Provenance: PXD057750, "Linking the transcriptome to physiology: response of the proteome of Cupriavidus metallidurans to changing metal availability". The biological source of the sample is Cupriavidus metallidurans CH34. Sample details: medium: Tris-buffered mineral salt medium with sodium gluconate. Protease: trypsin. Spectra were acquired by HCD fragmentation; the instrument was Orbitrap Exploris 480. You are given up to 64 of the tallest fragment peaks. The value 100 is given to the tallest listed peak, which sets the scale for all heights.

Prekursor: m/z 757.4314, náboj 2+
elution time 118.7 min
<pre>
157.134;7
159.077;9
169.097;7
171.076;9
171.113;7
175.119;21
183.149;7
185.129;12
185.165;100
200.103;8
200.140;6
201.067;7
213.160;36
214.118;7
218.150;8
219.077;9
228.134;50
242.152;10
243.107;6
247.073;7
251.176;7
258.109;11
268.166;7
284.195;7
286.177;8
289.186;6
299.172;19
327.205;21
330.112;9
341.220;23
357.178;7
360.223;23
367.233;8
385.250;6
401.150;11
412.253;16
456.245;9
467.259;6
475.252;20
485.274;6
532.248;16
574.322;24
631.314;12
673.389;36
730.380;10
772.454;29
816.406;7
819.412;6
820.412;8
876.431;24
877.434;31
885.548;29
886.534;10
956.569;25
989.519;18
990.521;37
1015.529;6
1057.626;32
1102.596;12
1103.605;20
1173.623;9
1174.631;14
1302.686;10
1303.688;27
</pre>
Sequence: INLAILGAMQVSQR
ID confidence: secure, 99%
Mods: none
Monoisotopic mass: 1512.8446 Da
Precursor error: +2.4 ppm
Cleavages seen: 7 of 13
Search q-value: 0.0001
Precursor neutral mass: 1512.848 Da
Explained peaks:
175.12	y1
819.41	y7
876.43	y8
989.52	y9
1102.60	y10
1173.62	y11
228.13	b2
341.22	b3
412.25	b4
730.38	y6-H2O
200.14	a2